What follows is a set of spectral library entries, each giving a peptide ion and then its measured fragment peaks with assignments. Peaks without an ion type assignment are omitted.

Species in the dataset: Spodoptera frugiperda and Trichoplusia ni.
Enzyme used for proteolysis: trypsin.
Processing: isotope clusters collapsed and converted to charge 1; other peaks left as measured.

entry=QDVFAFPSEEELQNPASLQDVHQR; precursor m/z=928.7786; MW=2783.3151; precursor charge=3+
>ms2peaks
110.0716   77 (immonium H)
120.0810   586 (immonium F)
167.0815   42 (internal PS-H2O)
175.1191   177 (y1)
185.0922   60 (internal PS)
191.1179   55 (internal FA-CO)
201.1233   98 (internal SL)
212.1034   34 (internal NP)
215.1006   36 (internal DV)
216.0979   79 (a2)
219.1131   85 (internal FA)
219.1482   37 (internal VF-CO)
226.0822   213 (b2-H2O)
227.0662   107 (b2-NH3)
242.1499   55 (internal LQ)
243.1091   169 (internal QN)
244.0928   482 (b2)
247.1441   63 (internal VF)
296.1237   92 (internal PSE-H2O)
303.1776   162 (y2)
314.1324   118 (internal PSE)
318.1815   70 (internal VFA)
325.1507   110 (b3-H2O)
326.1324   127 (b3-NH3)
343.1605   425 (b3)
362.1705   91 (internal DVF)
433.2082   89 (internal DVFA)
440.2367   240 (y3)
443.1776   180 (internal PSEE)
472.2184   75 (b4-H2O)
473.2034   279 (b4-NH3)
490.2287   48 (b4)
533.2709   47 (a5)
539.3051   298 (y4)
544.2395   146 (b5-NH3)
561.2650   75 (b5)
572.2195   229 (internal PSEEE)
637.3057   54 (y5-NH3)
654.3327   138 (y5)
685.3034   137 (internal PSEEEL)
690.3246   69 (b6-H2O)
691.3149   73 (b6-NH3)
708.3365   61 (b6)
782.3917   183 (y6)
982.5073   263 (y8)
1053.5394   113 (y9)
1133.5753   79 (y10-NH3)
1150.5959   999 (y10)
1261.5392   35 (b11-H2O)
1264.6396   346 (y11)
1375.6752   107 (y12-NH3)
1392.6962   132 (y12)
1505.7823   81 (y13)
1634.8258   50 (y14)
2059.9690   52 (y18-NH3)
2076.9919   165 (y18)
2224.0591   37 (y19)
Conf.: 99%

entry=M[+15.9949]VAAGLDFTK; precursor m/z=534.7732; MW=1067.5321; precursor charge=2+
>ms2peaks
120.0810   287 (immonium F)
129.1024   239 (y1-H2O)
130.0864   182 (y1-NH3)
147.1128   293 (y1)
183.1129   100 (b2-CH4SO)
200.1028   47 (internal AAG)
219.1162   999 (a2)
230.1498   49 (y2-H2O)
242.1499   27 (internal VAA)
247.1110   269 (b2)
248.1605   171 (y2)
254.1489   126 (b3-CH4SO)
286.1393   107 (internal GLD)
318.1481   191 (b3)
357.1767   73 (internal AGLD)
364.1505   30 (internal DFT)
377.2194   29 (y3-H2O)
395.2291   204 (y3)
510.2555   129 (y4)
623.3403   37 (y5)
680.3647   136 (y6)
751.3976   165 (y7)
822.4352   283 (y8)
Conf.: 99%

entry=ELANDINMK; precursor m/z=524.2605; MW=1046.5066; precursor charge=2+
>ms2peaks
129.1023   232 (y1-H2O)
130.0863   143 (y1-NH3)
147.1127   261 (y1)
157.1335   81 (internal LA-CO)
158.0926   29 (internal AN-CO)
185.1283   33 (internal LA)
186.0873   148 (internal AN)
201.1232   97 (internal DI-CO)
202.0829   24 (internal ND-CO)
215.1389   999 (a2)
218.0955   62 (internal NM-CO)
225.1231   150 (b2-H2O)
228.1339   75 (internal IN)
229.1167   48 (internal DI)
230.0770   109 (internal ND)
243.1339   136 (b2)
246.0905   42 (internal NM)
278.1532   257 (y2)
296.1595   51 (b3-H2O)
301.1143   263 (internal AND)
343.1609   204 (internal NDI)
375.1691   184 (y3-NH3)
392.1956   471 (y3)
414.1982   49 (internal LAND)
457.2039   52 (internal NDIN)
488.2518   27 (y4-NH3)
505.2805   238 (y4)
602.2948   11 (y5-H2O)
603.2787   26 (y5-NH3)
620.3065   232 (y5)
717.3230   134 (y6-NH3)
734.3481   250 (y6)
788.3609   89 (y7-NH3)
805.3859   340 (y7)
Conf.: 99%

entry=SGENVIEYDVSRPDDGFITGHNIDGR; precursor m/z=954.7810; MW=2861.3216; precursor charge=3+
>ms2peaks
110.0715   104 (immonium H)
120.0811   248 (immonium F)
136.0757   74 (immonium Y)
145.0608   117 (b2)
158.0924   70 (y1-NH3)
175.1191   220 (y1)
232.1405   999 (y2)
274.1036   163 (b3)
301.1147   66 (internal GEN)
347.1661   127 (y3)
371.1210   69 (b4-NH3)
388.1454   283 (b4)
459.2185   113 (a5)
470.1882   196 (b5-NH3)
487.2107   229 (b5)
869.4224   117 (y8)
1186.5970   328 (y11)
1188.5725   274 (y21++)
1301.6316   144 (y12)
1513.7036   92 (y14)
1855.9139   381 (y17)
1970.9335   141 (y18)
2133.9951   433 (y19)
2245.0232   220 (y20-H2O)
2263.0386   606 (y20)
2358.1250   110 (y21-H2O)
2475.1892   133 (y22)
Conf.: 99%